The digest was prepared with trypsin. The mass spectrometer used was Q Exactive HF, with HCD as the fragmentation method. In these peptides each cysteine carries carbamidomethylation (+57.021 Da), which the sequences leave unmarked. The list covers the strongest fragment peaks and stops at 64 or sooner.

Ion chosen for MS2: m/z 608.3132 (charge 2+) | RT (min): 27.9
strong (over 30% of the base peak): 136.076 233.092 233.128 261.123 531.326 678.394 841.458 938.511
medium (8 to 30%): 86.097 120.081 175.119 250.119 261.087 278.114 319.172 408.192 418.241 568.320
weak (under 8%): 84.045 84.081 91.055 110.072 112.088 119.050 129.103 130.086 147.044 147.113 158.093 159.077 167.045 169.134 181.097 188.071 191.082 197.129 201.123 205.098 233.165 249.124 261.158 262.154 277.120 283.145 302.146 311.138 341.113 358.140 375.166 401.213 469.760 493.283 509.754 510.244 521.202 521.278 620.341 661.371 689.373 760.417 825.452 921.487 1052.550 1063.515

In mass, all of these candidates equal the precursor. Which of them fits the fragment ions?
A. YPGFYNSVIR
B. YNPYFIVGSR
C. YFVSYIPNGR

Choice B, YNPYFIVGSR. b and y ions matched: 3 for A, 12 for B and 3 for C.

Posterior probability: 99%
Assigned peaks:
86.097: imm(L/I)
112.088: imm(R-NH3)
120.081: imm(F)
136.076: imm(Y)
158.093: y1-NH3
175.119: y1
233.128: internal PY-CO
233.165: internal FI-CO
250.119: a2
261.087: b2-NH3
261.123: internal PY
261.158: internal FI
262.154: y2
278.114: b2
283.145: internal YF-CO
302.146: y3-NH3
311.138: internal YF
319.172: y3
358.140: b3-NH3
375.166: b3
401.213: y4-NH3
408.192: internal PYF
418.241: y4
469.760: y8 2+
521.202: b4-NH3
521.278: internal PYFI
531.326: y5
620.341: internal PYFIV
661.371: y6-NH3
678.394: y6
841.458: y7
921.487: y8-NH3
938.511: y8
1052.550: y9